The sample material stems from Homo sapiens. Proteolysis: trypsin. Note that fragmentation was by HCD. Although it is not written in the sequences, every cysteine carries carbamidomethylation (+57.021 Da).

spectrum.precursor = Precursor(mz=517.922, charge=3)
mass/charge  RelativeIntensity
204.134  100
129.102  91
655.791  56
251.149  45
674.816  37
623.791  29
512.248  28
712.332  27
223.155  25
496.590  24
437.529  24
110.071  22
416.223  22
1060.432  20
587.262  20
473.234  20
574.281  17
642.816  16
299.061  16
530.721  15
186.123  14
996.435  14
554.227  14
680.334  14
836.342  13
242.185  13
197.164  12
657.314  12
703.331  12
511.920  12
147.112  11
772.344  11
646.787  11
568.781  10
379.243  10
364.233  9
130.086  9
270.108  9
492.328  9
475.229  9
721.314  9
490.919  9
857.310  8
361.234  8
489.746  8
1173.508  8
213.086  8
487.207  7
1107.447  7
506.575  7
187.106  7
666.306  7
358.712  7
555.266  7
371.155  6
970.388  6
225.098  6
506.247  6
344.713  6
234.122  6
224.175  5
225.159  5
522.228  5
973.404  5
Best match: KLHISHDM[+15.9949]TGPDGK
Estimated probability: 99%
Alternatives: none
PTMs: oxidation on M8
Monoisotopic mass: 1550.7511 Da
Explained intensity: 88%
Measured neutral mass: 1550.744 Da
Order taken from the database: P11-D12
Ion assignments: {"y2": 204.134, "y1-H2O": 129.102, "y12++": 655.791, "int LH": 251.149, "b12++": 674.816, "y12-CH4SO++": 623.791, "precursor-NH3+++": 512.248, "y13++": 712.332, "int LH-CO": 223.155, "precursor-CH4SO+++": 496.590, "y12+++": 437.529, "H immonium": 110.071, "b7++": 416.223, "y10": 1060.432, "y11++": 587.262, "y5": 473.234, "y6": 574.281, "y10++": 530.721, "y2-H2O": 186.123, "y10-CH4SO": 996.435, "y13-CH4SO++": 680.334, "y8": 836.342, "b2": 242.185, "y7-CH4SO": 657.314, "b13++": 703.331, "precursor-H2O+++": 511.920, "y1": 147.112, "y8-CH4SO": 772.344, "y12-H2O++": 646.787, "b10++": 568.781, "b3": 379.243, "int LHI": 364.233, "y1-NH3": 130.086, "int GPD": 270.108, "b4": 492.328, "y7": 721.314, "b3-H2O": 361.234, "b8++": 489.746, "y11": 1173.508, "int PD": 213.086, "y9++": 487.207, "y2-NH3": 187.106, "b12-NH3++": 666.306, "b6++": 358.712, "y11-CH4SO++": 555.266, "int TGPD": 371.155, "int SH": 225.098, "b2-H2O": 224.175, "b2-NH3": 225.159, "y9": 973.404}